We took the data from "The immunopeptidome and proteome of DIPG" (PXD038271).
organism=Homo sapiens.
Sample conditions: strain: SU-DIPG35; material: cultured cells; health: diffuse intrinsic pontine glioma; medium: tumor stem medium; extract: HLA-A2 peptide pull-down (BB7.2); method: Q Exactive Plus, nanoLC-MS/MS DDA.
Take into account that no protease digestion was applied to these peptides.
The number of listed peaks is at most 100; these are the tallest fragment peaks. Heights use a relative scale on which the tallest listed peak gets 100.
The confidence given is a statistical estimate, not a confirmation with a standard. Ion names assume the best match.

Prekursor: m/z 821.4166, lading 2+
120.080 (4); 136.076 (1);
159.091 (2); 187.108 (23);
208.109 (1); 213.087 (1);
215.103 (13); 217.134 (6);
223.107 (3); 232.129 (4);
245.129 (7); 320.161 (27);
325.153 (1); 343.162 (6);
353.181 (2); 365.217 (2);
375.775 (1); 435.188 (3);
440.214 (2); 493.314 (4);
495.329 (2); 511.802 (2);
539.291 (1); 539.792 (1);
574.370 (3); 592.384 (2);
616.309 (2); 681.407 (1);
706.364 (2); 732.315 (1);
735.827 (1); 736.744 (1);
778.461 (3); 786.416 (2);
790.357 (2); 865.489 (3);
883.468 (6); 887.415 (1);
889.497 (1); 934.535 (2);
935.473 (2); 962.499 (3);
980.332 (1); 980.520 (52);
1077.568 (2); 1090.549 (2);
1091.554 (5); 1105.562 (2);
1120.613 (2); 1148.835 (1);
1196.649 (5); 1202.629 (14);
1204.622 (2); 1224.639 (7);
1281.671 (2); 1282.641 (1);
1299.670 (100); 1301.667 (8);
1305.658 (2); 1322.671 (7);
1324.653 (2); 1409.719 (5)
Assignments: 120.080 = imm(F), 159.091 = imm(W), 187.108 = a2, 213.087 = internal DP, 215.103 = b2, 217.134 = internal PF-CO, 223.107 = y2, 245.129 = internal PF, 320.161 = y3, 325.153 = b3-H2O, 343.162 = b3, 365.217 = internal PPGL, 435.188 = y4, 440.214 = b4, 493.314 = internal PPGLK, 495.329 = internal PGLKV, 592.384 = internal PPGLKV, 681.407 = internal PGLKVW, 934.535 = b9, 935.473 = y8, 1105.562 = y10, 1120.613 = b10, 1202.629 = y11, 1281.671 = y12-H2O, 1282.641 = y12-NH3, 1299.670 = y12, 1305.658 = b12-NH3, 1322.671 = b12, 1409.719 = y13-H2O
Best candidate: DVQPPGLKVWSDPFG (0.99)
Monoisotopic mass: 1640.8199 Da
Intensity explained: 65%
Cleavages seen: 10 of 14
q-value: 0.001
Species: Homo sapiens
Precursor neutral mass: 1640.819 Da